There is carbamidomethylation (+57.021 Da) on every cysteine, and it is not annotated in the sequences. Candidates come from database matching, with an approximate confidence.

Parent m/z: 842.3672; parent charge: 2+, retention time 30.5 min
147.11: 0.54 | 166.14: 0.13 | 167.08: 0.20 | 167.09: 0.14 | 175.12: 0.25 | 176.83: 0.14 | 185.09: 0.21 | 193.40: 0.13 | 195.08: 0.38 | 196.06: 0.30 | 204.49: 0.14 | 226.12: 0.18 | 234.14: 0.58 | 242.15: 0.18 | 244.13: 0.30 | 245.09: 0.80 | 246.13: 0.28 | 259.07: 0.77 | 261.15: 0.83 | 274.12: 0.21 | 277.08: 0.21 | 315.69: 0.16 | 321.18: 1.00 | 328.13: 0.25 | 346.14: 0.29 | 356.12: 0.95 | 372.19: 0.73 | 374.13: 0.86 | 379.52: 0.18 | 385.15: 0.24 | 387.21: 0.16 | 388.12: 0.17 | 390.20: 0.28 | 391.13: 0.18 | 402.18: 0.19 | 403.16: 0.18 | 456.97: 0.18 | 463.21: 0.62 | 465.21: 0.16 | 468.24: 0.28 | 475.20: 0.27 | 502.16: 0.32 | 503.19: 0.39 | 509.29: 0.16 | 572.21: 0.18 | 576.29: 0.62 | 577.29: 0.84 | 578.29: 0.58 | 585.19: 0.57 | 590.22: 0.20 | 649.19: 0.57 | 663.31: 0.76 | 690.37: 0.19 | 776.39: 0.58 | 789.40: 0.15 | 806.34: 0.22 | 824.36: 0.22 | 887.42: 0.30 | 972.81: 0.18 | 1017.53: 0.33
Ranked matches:
1. EM[Oxidation]ENM[Oxidation]IQICIENK (prob. 99%)
Modified residues: oxidation on M2 and oxidation on M5 | Calculated monoisotopic mass: 1682.7314 Da | Precursor error: -6.8 ppm | Matched intensity: 35% | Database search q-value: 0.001 | Measured neutral mass: 1682.720 Da | Residues the ladder does not order: E1-M2, E3-M5, I6-Q7, C9-I10
Peak annotations: 147.11 is y1 | 261.15 is y2 | 390.20 is y3 | 663.31 is y5 | 776.39 is y6 | 1017.53 is y8 | 277.08 is b2 | 244.13 is y2-NH3 | 372.19 is y3-H2O | 887.42 is y7-NH3 | 259.07 is b2-H2O | 388.12 is b3-H2O | 502.16 is b4-H2O | 649.19 is b5-H2O | 385.15 is internal CIE-H2O | 387.21 is internal ICI | 391.13 is internal M[Oxidation]EN | 402.18 is internal QIC | 403.16 is internal CIE

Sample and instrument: The biological source of the sample is Flavobacterium johnsoniae UW101. The digest was prepared with trypsin. MS used: Orbitrap Fusion Lumos.